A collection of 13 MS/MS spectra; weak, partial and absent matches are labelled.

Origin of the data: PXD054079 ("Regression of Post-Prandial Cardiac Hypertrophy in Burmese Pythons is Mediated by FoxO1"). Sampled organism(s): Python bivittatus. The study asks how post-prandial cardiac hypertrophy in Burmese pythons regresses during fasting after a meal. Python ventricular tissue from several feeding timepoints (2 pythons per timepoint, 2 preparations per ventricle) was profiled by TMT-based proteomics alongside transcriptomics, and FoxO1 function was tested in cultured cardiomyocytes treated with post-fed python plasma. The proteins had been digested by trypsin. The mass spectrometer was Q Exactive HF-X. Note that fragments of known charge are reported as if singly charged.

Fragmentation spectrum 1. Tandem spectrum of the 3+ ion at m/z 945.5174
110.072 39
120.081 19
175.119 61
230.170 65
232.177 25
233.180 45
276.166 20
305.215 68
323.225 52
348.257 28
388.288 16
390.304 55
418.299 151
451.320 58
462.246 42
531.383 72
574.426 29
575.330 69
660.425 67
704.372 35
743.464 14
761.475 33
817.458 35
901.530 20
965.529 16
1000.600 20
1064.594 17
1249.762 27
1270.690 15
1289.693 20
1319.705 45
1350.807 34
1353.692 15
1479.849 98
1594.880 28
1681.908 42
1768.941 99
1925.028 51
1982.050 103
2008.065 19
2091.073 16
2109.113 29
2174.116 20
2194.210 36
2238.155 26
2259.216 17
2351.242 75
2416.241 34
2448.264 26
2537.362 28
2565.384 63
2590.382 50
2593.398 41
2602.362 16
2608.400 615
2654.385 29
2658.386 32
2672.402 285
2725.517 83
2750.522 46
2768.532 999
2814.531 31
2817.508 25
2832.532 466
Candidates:
- (tmtpro)-ILETM(ox)GVSSDETK(tmtpro)LEIWTR at M+2	very high
Peak labels: y1+ (175.119) | y2+ (276.166) | whole tag (305.215) | a1+ (390.304) | b1+ (418.299) | y3+ (462.246) | b2+ (531.383) | y4+ (575.330) | b3+ (660.425) | y5+ (704.372) | b4-H2O+ (743.464) | b4+ (761.475) | y6+ (817.458) | b6-CH4SO+ (901.530) | b6+ (965.529) | b7-CH4SO+ (1000.600) | b7+ (1064.594) | y7+ (1249.762) | b10-CH4SO+ (1289.693) | y8+ (1350.807) | b10+ (1353.692) | y9+ (1479.849) | y10+ (1594.880) | y11+ (1681.908) | y12+ (1768.941) | y14+ (1925.028) | y15-CH4SO+ (2008.065) | y16-CH4SO+ (2109.113) | b15-CH4SO+ (2194.210) | y17-CH4SO+ (2238.155) | y18-CH4SO+ (2351.242) | precursor+ (2832.532)

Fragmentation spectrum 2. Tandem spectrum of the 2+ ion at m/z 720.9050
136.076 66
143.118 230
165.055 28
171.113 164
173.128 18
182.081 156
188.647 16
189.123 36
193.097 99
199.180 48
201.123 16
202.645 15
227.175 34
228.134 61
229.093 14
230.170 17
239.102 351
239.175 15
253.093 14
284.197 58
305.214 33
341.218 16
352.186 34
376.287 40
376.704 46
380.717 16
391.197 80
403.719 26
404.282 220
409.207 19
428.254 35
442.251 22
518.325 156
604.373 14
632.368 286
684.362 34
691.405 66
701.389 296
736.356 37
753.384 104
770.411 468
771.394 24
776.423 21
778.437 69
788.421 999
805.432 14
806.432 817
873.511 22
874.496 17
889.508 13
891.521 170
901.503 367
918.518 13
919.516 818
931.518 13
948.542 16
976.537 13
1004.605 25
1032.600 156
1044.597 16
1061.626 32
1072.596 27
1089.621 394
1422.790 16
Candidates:
- (tmtpro)-VNNSSLIGLGY	low
- (tmtpro)-VNNSSLIGIGY	low
The sequence fits with Ile and with Leu.
Peak labels for the leading candidate: imm Y (136.076) | internal-IG-CO (143.118) | internal-IG (171.113) | internal-SL-CO (173.128) | y1+ (182.081) | internal-LI-CO (199.180) | internal-SL (201.123) | internal-LI (227.175) | internal-GLG (228.134) | internal-NN (229.093) | y2+ (239.102) | internal-LIG (284.197) | whole tag (305.214) | internal-IGLG (341.218) | y3+ (352.186) | a1+ (376.287) | y4-H2O+ (391.197) | b1+ (404.282) | y4+ (409.207) | b2+ (518.325) | a3+ (604.373) | b3+ (632.368) | b4-H2O+ (701.389) | a5+ (778.437) | b5-H2O+ (788.421) | b5+ (806.432) | a6+ (891.521) | b6-H2O+ (901.503) | b6+ (919.516) | a7+ (1004.605) | b7+ (1032.600) | a8+ (1061.626) | b8-NH3+ (1072.596) | b8+ (1089.621)

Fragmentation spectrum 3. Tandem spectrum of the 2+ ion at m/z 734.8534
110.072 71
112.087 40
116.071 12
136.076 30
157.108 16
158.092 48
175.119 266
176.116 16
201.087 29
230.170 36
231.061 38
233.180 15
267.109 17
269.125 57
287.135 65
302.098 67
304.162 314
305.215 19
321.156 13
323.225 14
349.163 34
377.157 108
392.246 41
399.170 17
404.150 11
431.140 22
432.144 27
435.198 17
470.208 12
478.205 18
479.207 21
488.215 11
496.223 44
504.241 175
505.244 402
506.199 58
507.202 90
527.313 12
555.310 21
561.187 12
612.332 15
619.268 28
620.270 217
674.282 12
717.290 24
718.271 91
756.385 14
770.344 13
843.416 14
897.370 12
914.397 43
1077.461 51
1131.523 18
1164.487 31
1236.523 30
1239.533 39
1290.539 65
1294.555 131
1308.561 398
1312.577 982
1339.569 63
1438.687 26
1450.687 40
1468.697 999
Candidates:
- (tmtpro)-SYGSGSSSGGYR	very high
Peak labels: imm R-NH3 (112.087) | imm Y (136.076) | y1-H2O+ (157.108) | y1-NH3+ (158.092) | y1+ (175.119) | whole tag (305.215) | y2-NH3+ (321.156) | b1+ (392.246) | y4-NH3+ (435.198) | a2+ (527.313) | b2+ (555.310) | b3+ (612.332) | b5+ (756.385) | y8+ (770.344) | b6+ (843.416) | y10-NH3+ (897.370) | y10+ (914.397) | y11+ (1077.461) | b10+ (1131.523) | precursor+ (1468.697)

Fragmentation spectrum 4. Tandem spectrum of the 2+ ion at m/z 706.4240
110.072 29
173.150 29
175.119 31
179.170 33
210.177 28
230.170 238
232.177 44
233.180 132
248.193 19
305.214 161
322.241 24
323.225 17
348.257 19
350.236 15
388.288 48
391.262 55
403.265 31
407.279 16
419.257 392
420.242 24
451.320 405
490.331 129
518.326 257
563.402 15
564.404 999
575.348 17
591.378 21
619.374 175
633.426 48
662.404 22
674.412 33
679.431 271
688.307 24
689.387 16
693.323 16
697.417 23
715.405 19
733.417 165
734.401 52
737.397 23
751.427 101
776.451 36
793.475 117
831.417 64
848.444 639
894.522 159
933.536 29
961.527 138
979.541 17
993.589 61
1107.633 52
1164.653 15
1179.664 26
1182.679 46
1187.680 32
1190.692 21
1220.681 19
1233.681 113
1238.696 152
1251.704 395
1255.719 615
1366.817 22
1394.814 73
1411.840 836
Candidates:
- (tmtpro)-NVTNN(deam)LK(tmtpro)	very high
Peak labels: whole tag (305.214) | a1+ (391.262) | b1+ (419.257) | y1+ (451.320) | a2+ (490.331) | b2+ (518.326) | y2+ (564.404) | a3+ (591.378) | b3+ (619.374) | y3-NH3+ (662.404) | y3+ (679.431) | precursor-H2O++ (697.417) | b4-H2O+ (715.405) | b4+ (733.417) | y4-NH3+ (776.451) | y4+ (793.475) | b5-NH3+ (831.417) | b5+ (848.444) | y5+ (894.522) | a6+ (933.536) | b6+ (961.527) | y6+ (993.589) | precursor+ (1411.840)

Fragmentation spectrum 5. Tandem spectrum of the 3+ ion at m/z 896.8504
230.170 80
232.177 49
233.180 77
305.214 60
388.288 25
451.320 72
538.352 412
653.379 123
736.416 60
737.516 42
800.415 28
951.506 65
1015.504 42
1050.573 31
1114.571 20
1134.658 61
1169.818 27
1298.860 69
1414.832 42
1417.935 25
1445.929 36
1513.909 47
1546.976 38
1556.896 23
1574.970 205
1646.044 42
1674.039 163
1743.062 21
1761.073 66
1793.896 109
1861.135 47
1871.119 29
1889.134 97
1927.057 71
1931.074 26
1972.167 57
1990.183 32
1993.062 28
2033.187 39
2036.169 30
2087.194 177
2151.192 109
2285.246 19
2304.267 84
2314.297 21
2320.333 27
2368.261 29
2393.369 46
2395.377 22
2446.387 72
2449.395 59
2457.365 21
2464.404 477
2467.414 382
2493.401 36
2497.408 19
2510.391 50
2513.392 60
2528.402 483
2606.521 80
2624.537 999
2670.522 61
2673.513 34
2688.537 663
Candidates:
- (tmtpro)-K(tmtpro)K(tmtpro)EFEVSQM(ox)N(deam)SK(tmtpro)	very high
Peak labels: whole tag (305.214) | y1+ (451.320) | y2+ (538.352) | y3+ (653.379) | y4-CH4SO+ (736.416) | b1+ (737.516) | y4+ (800.415) | y6-CH4SO+ (951.506) | y6+ (1015.504) | y7-CH4SO+ (1050.573) | y7+ (1114.571) | b2+ (1169.818) | b3+ (1298.860) | a4+ (1417.935) | b4+ (1445.929) | a5+ (1546.976) | b5+ (1574.970) | a6+ (1646.044) | b6+ (1674.039) | b7-H2O+ (1743.062) | b7+ (1761.073) | a8+ (1861.135) | b8-H2O+ (1871.119) | b8+ (1889.134) | b9-CH4SO+ (1972.167) | b9+ (2036.169) | b10-CH4SO+ (2087.194) | b10+ (2151.192) | precursor+ (2688.537)

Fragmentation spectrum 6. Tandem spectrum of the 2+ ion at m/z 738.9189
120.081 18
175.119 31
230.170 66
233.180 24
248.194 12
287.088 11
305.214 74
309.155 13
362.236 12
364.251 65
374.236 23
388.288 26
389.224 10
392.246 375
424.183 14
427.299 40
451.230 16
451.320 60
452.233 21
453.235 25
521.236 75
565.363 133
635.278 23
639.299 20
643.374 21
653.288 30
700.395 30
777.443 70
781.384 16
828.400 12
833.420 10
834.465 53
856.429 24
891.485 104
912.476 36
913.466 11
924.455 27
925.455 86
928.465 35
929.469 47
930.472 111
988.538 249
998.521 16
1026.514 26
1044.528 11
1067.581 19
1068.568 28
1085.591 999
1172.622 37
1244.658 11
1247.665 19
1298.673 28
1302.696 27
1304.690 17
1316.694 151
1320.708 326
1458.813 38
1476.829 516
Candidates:
- (tmtpro)-SPPGGPN(deam)NK(tmtpro)	very high
Peak labels: whole tag (305.214) | internal-PPGG (309.155) | a1+ (364.251) | y4++ (389.224) | b1+ (392.246) | internal-PGGPN(deam) (424.183) | y1+ (451.320) | internal-PPGGPN(deam) (521.236) | y2+ (565.363) | b4+ (643.374) | b5+ (700.395) | y4+ (777.443) | y5+ (834.465) | y6+ (891.485) | b7+ (912.476) | b7+ isotope (913.466) | y7+ (988.538) | a8+ (998.521) | b8+ (1026.514) | y8-NH3+ (1068.568) | y8+ (1085.591) | precursor+ (1476.829)

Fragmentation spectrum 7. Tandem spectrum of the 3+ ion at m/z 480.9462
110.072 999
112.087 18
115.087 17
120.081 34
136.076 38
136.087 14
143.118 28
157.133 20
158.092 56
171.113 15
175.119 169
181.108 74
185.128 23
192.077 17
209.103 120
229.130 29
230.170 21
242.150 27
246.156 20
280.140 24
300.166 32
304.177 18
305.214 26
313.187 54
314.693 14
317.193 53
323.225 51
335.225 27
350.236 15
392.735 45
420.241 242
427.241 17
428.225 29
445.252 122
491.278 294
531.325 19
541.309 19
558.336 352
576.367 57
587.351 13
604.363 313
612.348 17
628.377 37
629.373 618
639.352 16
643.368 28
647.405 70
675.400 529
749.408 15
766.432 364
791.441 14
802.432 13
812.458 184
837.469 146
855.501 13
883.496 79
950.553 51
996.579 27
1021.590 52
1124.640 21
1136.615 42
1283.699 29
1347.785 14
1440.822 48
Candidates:
- (tmtpro)-N(deam)ALAHALQAAR	very high
Peak labels: imm H (110.072) | imm R-NH3 (112.087) | internal-AL-CO (157.133) | y1-NH3+ (158.092) | y1+ (175.119) | internal-AH-CO (181.108) | internal-AL (185.128) | internal-AH (209.103) | y2-NH3+ (229.130) | internal-LQ (242.150) | y2+ (246.156) | internal-AHA (280.140) | y3-NH3+ (300.166) | whole tag (305.214) | internal-ALQ (313.187) | y3+ (317.193) | b1+ (420.241) | y4-H2O+ (427.241) | y4-NH3+ (428.225) | y4+ (445.252) | b2+ (491.278) | y5-NH3+ (541.309) | y5+ (558.336) | a3+ (576.367) | b3+ (604.363) | y6-NH3+ (612.348) | y6+ (629.373) | a4+ (647.405) | b4+ (675.400) | y7-NH3+ (749.408) | y7+ (766.432) | b5+ (812.458) | y8+ (837.469) | a6+ (855.501) | b6+ (883.496) | y9+ (950.553) | b7+ (996.579) | y10+ (1021.590) | b8+ (1124.640) | precursor+ (1440.822)

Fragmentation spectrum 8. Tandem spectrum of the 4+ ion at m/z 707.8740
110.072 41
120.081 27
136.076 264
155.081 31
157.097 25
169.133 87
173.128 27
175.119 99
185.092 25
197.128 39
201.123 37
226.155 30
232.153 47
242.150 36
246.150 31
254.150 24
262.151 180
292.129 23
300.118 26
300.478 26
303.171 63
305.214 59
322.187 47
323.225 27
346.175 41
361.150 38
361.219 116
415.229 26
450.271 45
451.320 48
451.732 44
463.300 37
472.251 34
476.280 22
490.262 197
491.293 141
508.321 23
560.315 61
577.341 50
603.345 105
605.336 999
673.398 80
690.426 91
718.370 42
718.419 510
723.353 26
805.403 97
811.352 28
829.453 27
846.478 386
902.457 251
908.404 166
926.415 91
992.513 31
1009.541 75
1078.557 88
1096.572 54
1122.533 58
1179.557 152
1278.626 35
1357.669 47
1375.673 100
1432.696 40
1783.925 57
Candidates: not identified

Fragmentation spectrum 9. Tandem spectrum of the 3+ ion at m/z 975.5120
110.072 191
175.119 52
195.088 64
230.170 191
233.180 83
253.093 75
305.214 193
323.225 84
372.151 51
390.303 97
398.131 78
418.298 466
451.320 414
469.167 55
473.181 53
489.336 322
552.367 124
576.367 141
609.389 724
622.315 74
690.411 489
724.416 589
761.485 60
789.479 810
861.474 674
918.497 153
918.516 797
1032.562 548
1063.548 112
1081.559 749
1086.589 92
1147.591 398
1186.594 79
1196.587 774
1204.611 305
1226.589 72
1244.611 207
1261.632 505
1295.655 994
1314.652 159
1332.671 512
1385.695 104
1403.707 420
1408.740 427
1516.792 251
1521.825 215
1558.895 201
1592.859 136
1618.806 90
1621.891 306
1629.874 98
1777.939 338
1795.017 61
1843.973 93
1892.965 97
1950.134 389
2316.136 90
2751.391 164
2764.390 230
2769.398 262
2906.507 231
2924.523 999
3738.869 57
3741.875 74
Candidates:
- (tmtpro)-LASNVENN(deam)GGAALIVDYGHDGTK(tmtpro)	very high
Peak labels: imm H (110.072) | internal-GH (195.088) | internal-HD (253.093) | whole tag (305.214) | a1+ (390.303) | b1+ (418.298) | y1+ (451.320) | internal-DYGH (473.181) | b2+ (489.336) | y2+ (552.367) | b3+ (576.367) | y3+ (609.389) | b4+ (690.411) | y4+ (724.416) | a5+ (761.485) | b5+ (789.479) | y5+ (861.474) | y6+ (918.497) | b6+ (918.516) | b7+ (1032.562) | y7-H2O+ (1063.548) | y7+ (1081.559) | b8+ (1147.591) | b9-H2O+ (1186.594) | y8+ (1196.587) | b9+ (1204.611) | b10-NH3+ (1244.611) | b10+ (1261.632) | y9+ (1295.655) | b11-H2O+ (1314.652) | b11+ (1332.671) | b12-H2O+ (1385.695) | b12+ (1403.707) | y10+ (1408.740) | b13+ (1516.792) | y11+ (1521.825) | y12+ (1592.859) | b14+ (1629.874) | y15+ (1777.939) | b16+ (1843.973) | y16+ (1892.965) | b20+ (2316.136) | precursor+ (2924.523)

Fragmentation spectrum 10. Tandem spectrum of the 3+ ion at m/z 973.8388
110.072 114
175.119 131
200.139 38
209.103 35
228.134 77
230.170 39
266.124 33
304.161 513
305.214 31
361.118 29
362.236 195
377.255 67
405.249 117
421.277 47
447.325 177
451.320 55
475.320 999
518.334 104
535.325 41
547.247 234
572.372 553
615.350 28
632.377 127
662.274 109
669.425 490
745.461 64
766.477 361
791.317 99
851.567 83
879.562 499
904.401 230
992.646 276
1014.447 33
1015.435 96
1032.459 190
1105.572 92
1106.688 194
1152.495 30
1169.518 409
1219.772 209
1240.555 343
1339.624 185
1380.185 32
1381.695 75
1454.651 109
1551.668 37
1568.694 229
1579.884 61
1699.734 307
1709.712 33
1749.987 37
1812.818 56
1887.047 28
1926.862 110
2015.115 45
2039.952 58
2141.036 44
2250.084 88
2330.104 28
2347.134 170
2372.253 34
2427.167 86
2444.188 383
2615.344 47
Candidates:
- (tmtpro)-GLPPPILNIMNDVAHQLEDQDER at M+1	very high
Peak labels: imm H (110.072) | y1+ (175.119) | internal-LN-CO (200.139) | internal-AH (209.103) | internal-LN (228.134) | internal-HQ (266.124) | y2+ (304.161) | whole tag (305.214) | internal-MND (361.118) | b1+ (362.236) | internal-LPPP (405.249) | internal-PPIL (421.277) | a2+ (447.325) | b2+ (475.320) | internal-PPPIL (518.334) | internal-PPILN (535.325) | y4+ (547.247) | b3+ (572.372) | internal-PPPILN (632.377) | y5+ (662.274) | b4+ (669.425) | b5+ (766.477) | y6+ (791.317) | a6+ (851.567) | b6+ (879.562) | y7+ (904.401) | b7+ (992.646) | y8-H2O+ (1014.447) | y8-NH3+ (1015.435) | y8+ (1032.459) | b8+ (1106.688) | y9-NH3+ (1152.495) | y9+ (1169.518) | b9+ (1219.772) | y10+ (1240.555) | y11+ (1339.624) | y12+ (1454.651) | y13-NH3+ (1551.668) | y13+ (1568.694) | b12+ (1579.884) | y14+ (1699.734) | b14+ (1749.987) | y15+ (1812.818) | b15+ (1887.047) | y16+ (1926.862) | b16+ (2015.115) | y17+ (2039.952) | y19+ (2250.084) | y20-NH3+ (2330.104) | y20+ (2347.134) | b19+ (2372.253) | y21-NH3+ (2427.167) | y21+ (2444.188) | b21+ (2615.344)

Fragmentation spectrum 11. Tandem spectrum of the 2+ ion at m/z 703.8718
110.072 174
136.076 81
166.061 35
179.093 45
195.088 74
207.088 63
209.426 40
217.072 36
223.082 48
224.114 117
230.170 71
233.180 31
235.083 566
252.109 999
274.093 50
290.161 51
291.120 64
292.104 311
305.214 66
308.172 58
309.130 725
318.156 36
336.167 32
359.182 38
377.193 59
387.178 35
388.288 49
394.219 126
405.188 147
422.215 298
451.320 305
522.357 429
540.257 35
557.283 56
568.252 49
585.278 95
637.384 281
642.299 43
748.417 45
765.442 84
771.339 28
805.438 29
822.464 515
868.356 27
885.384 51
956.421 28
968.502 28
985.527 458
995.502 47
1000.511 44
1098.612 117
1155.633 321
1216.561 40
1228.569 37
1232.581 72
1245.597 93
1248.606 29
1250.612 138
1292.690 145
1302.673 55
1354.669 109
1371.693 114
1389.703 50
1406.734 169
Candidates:
- NHGLYGQDAK(tmtpro)	very high
Peak labels: imm H (110.072) | imm Y (136.076) | internal-HG (195.088) | a2+ (224.114) | b2-NH3+ (235.083) | b2+ (252.109) | b3-H2O+ (291.120) | b3-NH3+ (292.104) | whole tag (305.214) | internal-HGL (308.172) | b3+ (309.130) | a4+ (394.219) | b4-NH3+ (405.188) | b4+ (422.215) | y1+ (451.320) | y2+ (522.357) | a5+ (557.283) | b5-NH3+ (568.252) | b5+ (585.278) | y3+ (637.384) | b6+ (642.299) | y4-NH3+ (748.417) | y4+ (765.442) | y5-NH3+ (805.438) | y5+ (822.464) | b8-NH3+ (868.356) | b8+ (885.384) | b9+ (956.421) | y6-NH3+ (968.502) | y6+ (985.527) | y7+ (1098.612) | y8+ (1155.633) | y9+ (1292.690) | precursor+ (1406.734)

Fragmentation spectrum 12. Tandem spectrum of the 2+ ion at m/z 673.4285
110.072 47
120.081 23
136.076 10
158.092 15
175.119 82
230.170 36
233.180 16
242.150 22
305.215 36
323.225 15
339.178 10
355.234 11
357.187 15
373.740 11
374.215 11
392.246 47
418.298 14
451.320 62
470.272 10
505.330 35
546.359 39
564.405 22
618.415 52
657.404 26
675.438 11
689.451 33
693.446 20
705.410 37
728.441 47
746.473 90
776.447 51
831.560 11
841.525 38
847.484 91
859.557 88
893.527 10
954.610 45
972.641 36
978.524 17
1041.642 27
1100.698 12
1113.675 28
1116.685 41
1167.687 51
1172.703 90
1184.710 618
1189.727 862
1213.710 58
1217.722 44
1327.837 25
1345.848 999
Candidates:
- (tmtpro)-SLLAGLLQAR	very high
Peak labels: y1-NH3+ (158.092) | y1+ (175.119) | whole tag (305.215) | y3-NH3+ (357.187) | y3+ (374.215) | b1+ (392.246) | y4-NH3+ (470.272) | b2+ (505.330) | b3+ (618.415) | y6+ (657.404) | b4+ (689.451) | y7+ (728.441) | b5+ (746.473) | a6+ (831.560) | y8+ (841.525) | b6+ (859.557) | y9+ (954.610) | b7+ (972.641) | b8+ (1100.698) | precursor+ (1345.848)

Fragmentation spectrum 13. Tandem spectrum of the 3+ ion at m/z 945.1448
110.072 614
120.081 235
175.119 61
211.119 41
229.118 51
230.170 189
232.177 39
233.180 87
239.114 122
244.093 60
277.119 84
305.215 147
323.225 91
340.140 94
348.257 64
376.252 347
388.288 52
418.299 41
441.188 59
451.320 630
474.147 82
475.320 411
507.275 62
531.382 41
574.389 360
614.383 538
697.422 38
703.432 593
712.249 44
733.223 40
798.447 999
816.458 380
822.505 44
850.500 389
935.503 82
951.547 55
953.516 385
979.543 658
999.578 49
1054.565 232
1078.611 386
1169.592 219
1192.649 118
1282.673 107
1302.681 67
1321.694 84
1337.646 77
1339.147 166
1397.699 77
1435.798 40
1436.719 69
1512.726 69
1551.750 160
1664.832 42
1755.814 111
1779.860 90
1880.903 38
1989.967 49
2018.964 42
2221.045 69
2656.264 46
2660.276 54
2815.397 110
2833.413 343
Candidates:
- (tmtpro)-AVVEFEVNEDDIDTHW(ox)YK(tmtpro)	moderate
Peak labels: imm H (110.072) | imm F (120.081) | internal-TH-CO (211.119) | internal-VE (229.118) | internal-TH (239.114) | internal-NE (244.093) | internal-EF (277.119) | whole tag (305.215) | internal-HW(ox) (340.140) | a1+ (348.257) | b1+ (376.252) | internal-THW(ox) (441.188) | y1+ (451.320) | internal-NEDD (474.147) | b2+ (475.320) | b3+ (574.389) | y2+ (614.383) | b4+ (703.432) | y3-H2O+ (798.447) | y3+ (816.458) | a5+ (822.505) | b5+ (850.500) | y4-H2O+ (935.503) | a6+ (951.547) | y4+ (953.516) | b6+ (979.543) | y5+ (1054.565) | b7+ (1078.611) | y6+ (1169.592) | b8+ (1192.649) | y7+ (1282.673) | b9+ (1321.694) | y8+ (1397.699) | b10+ (1436.719) | y9+ (1512.726) | b11+ (1551.750) | b12+ (1664.832) | y11+ (1755.814) | b13+ (1779.860) | b14+ (1880.903) | precursor+ (2833.413)